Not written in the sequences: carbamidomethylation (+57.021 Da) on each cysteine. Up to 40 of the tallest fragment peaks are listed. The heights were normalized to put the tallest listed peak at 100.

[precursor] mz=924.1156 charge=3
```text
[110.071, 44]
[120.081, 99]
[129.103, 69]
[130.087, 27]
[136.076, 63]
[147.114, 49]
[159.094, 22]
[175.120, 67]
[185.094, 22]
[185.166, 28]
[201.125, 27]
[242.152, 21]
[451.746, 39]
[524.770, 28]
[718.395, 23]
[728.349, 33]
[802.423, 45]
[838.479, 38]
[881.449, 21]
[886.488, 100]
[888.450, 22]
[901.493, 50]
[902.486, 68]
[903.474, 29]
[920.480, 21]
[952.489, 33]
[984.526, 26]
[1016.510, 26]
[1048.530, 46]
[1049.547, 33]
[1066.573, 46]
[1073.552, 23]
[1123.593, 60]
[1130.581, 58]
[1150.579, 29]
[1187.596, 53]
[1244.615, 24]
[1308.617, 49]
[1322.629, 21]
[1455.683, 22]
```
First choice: RFQLQEVM[Oxidation]MEFQGPM[Oxidation]PAGMLIER, more likely than not; RFQLQEVM[Oxidation]MEFQGPMPAGM[Oxidation]LIER, less likely
From protein: Laminin subunit beta-3 (LAMB3, Q13751)
Taxon: Homo sapiens
Matched peaks for the leading candidate:
```text
[110.071, 44] [n/a]
[120.081, 99] [immonium F]
[129.103, 69] [n/a]
[130.087, 27] [n/a]
[136.076, 63] [n/a]
[147.114, 49] [n/a]
[159.094, 22] [n/a]
[175.120, 67] [y1]
[185.094, 22] [n/a]
[185.166, 28] [n/a]
[201.125, 27] [n/a]
[242.152, 21] [int. QL]
[451.746, 39] [n/a]
[524.770, 28] [b8++]
[718.395, 23] [y6]
[728.349, 33] [b11++]
[802.423, 45] [b6]
[838.479, 38] [n/a]
[881.449, 21] [n/a]
[886.488, 100] [y8]
[888.450, 22] [n/a]
[901.493, 50] [b7]
[902.486, 68] [n/a]
[903.474, 29] [n/a]
[920.480, 21] [n/a]
[952.489, 33] [n/a]
[984.526, 26] [b8-CH4SO]
[1016.510, 26] [n/a]
[1048.530, 46] [b8]
[1049.547, 33] [n/a]
[1066.573, 46] [y10-CH4SO]
[1073.552, 23] [n/a]
[1123.593, 60] [y11-CH4SO]
[1130.581, 58] [y10]
[1150.579, 29] [n/a]
[1187.596, 53] [y11]
[1244.615, 24] [b10-CH4SO]
[1308.617, 49] [b10]
[1322.629, 21] [n/a]
[1455.683, 22] [b11]
```

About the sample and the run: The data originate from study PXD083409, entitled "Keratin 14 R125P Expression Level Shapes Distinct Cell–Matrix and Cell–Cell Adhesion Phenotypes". Sample origin: Homo sapiens. Experimental condition: material: integrin adhesion complexes from keratinocytes; time: 72 h culture; extract: DTBP-crosslinked integrin adhesion complex isolation, in-gel trypsin digestion. Digestion was done with trypsin. The mass spectrometer was Q Exactive HF.